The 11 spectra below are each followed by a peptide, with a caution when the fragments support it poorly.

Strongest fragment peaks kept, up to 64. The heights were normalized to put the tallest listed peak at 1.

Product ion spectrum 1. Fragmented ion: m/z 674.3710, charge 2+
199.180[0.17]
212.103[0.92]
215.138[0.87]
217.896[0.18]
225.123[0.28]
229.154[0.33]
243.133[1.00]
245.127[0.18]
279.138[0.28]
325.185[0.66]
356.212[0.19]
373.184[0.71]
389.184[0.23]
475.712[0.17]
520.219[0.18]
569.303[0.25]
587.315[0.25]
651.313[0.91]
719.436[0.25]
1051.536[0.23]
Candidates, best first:
1. ITHLPTIPEMVP, probability 60%
What each peak is:
  215.138 b2

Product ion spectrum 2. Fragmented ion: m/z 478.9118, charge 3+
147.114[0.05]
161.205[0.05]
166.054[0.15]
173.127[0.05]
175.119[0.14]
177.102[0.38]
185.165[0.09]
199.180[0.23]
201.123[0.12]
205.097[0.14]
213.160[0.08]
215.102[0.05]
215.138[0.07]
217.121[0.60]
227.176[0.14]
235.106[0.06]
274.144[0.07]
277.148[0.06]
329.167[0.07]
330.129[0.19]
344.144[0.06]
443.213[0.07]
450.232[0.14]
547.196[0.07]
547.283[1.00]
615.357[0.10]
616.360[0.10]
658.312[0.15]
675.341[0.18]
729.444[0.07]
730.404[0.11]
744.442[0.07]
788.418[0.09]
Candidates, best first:
1. GFVDDIIQPSSTR, probability 99%
Calculated monoisotopic mass: 1433.7151 Da
What each peak is:
  175.119 y1
  177.102 a2
  199.180 internal-II-CO
  205.097 b2
  215.102 internal-VD
  227.176 internal-II
  274.144 y5^2+
  329.167 y6-H2O^2+
  330.129 internal-VDD
  344.144 internal-DDI
  443.213 internal-VDDI
  450.232 y4
  547.283 y5
  658.312 y6-NH3
  675.341 y6
  788.418 y7

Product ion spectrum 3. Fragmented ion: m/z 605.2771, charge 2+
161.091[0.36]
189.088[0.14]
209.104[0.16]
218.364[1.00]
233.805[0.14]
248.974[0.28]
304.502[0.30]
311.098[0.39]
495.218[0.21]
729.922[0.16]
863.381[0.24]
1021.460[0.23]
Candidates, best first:
1. TSSSYRHDEK, probability 60%
What each peak is:
  161.091 a2
  189.088 b2
  1021.460 y8

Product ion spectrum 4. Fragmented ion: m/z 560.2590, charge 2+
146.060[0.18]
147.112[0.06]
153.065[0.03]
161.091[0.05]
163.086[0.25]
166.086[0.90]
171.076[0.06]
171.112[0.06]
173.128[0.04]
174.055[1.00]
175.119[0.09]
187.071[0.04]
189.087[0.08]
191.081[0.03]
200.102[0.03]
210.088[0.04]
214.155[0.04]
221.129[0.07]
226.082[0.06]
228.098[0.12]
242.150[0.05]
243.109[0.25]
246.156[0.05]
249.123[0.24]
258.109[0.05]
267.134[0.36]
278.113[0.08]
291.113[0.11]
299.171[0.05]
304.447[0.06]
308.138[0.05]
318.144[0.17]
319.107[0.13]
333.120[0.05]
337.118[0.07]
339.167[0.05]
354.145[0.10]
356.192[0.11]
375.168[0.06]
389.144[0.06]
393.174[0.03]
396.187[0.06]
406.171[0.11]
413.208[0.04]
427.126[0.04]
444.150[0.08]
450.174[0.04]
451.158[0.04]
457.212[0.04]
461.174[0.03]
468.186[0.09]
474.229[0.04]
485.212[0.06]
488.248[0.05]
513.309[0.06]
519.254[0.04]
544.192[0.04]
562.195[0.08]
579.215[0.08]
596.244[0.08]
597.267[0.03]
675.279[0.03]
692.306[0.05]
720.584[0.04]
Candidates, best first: not identified

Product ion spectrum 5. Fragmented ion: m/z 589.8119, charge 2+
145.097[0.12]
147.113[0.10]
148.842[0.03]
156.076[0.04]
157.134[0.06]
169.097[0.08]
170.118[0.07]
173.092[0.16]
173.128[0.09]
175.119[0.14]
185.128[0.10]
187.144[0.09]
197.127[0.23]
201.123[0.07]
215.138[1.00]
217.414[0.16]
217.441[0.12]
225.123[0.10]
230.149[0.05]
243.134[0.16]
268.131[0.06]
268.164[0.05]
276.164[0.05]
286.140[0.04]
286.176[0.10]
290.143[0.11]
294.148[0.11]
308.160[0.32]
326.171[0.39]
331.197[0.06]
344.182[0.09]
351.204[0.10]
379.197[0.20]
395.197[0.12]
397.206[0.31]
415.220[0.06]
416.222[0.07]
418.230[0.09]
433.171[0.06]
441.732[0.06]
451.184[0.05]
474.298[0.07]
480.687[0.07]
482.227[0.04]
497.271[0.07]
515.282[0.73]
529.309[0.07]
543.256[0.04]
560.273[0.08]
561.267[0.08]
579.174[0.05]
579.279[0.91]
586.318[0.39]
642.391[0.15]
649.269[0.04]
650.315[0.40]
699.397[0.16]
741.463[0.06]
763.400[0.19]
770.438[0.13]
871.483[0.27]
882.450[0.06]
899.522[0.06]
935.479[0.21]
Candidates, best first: unassigned

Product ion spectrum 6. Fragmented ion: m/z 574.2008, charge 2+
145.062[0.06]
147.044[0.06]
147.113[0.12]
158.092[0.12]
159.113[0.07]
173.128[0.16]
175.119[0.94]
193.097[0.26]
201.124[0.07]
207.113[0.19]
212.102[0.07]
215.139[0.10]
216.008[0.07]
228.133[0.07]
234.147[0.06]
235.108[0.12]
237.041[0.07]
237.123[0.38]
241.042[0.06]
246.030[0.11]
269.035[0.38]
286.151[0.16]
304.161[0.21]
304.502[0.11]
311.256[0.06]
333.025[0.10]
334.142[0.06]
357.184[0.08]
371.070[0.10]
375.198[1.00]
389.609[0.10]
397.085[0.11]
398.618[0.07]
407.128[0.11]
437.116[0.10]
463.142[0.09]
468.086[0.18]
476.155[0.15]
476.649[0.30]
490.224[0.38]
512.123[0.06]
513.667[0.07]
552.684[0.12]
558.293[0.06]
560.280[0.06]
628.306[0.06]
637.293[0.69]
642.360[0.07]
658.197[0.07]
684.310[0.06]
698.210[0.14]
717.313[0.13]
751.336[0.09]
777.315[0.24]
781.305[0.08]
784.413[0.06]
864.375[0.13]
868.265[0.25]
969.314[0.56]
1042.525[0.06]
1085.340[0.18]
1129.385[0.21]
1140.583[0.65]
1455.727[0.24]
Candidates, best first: none found

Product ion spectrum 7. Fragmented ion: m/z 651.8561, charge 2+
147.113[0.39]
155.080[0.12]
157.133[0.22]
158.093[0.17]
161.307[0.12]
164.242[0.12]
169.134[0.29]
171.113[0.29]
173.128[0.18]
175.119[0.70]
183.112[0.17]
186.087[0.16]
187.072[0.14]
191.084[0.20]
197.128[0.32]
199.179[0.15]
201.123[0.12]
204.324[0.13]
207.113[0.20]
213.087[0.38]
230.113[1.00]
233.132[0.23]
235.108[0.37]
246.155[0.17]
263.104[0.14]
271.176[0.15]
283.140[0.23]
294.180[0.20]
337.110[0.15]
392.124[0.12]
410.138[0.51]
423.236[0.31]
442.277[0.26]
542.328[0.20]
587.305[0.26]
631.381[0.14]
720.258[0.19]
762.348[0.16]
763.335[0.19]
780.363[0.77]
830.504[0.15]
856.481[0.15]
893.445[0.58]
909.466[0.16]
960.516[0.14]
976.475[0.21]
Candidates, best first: unassigned

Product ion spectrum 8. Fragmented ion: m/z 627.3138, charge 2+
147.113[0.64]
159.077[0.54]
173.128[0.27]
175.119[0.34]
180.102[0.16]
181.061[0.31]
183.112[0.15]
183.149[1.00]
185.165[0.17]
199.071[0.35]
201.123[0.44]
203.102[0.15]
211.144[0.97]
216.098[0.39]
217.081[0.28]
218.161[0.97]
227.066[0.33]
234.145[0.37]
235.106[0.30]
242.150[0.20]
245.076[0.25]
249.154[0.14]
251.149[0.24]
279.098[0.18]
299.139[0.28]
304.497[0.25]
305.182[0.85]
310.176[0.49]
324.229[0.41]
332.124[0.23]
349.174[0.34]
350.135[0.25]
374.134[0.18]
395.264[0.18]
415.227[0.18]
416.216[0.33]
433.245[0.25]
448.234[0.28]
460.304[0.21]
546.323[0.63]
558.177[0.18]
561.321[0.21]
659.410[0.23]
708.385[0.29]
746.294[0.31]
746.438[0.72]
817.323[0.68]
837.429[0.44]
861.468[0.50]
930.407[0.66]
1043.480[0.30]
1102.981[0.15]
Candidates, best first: no confident match

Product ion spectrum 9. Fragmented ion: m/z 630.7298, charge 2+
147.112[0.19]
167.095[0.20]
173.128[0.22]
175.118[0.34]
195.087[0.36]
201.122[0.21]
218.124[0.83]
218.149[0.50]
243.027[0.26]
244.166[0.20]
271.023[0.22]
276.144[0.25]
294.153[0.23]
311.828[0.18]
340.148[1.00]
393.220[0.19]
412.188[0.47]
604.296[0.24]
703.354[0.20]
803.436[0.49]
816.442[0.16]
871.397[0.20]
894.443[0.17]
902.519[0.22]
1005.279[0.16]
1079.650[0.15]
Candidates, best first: no peptide assigned

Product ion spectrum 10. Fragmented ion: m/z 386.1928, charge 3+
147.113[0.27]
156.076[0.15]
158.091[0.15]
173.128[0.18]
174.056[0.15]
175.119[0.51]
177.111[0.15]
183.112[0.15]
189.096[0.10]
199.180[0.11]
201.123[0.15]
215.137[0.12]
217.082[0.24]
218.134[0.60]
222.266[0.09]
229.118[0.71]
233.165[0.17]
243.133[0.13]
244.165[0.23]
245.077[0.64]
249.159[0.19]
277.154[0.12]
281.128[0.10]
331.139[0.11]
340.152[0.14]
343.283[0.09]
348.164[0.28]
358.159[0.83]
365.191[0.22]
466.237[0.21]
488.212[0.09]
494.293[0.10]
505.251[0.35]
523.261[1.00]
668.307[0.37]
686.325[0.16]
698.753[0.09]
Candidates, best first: none found

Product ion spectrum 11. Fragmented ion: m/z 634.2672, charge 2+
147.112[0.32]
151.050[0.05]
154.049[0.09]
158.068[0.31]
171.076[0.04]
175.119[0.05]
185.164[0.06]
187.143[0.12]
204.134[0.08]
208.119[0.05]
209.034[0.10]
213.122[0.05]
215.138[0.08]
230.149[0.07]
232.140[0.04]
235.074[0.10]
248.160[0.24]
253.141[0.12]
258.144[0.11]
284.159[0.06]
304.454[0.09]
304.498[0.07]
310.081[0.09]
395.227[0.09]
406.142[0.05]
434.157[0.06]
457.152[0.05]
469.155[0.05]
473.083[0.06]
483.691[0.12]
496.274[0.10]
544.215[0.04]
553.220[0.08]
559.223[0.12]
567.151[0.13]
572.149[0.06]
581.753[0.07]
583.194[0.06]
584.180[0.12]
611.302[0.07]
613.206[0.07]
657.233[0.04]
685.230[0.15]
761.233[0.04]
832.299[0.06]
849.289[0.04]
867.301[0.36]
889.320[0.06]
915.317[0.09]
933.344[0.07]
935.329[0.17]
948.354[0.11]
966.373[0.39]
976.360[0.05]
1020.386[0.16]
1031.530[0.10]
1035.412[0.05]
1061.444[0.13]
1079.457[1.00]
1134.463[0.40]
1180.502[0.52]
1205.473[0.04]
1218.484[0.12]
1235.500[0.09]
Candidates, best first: no peptide assigned

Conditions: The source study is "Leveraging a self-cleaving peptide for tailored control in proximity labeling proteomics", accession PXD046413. Organism: Homo sapiens. The enzyme used for digestion was trypsin. These spectra were measured on Q Exactive HF. Note that fragments of known charge are reported as if singly charged.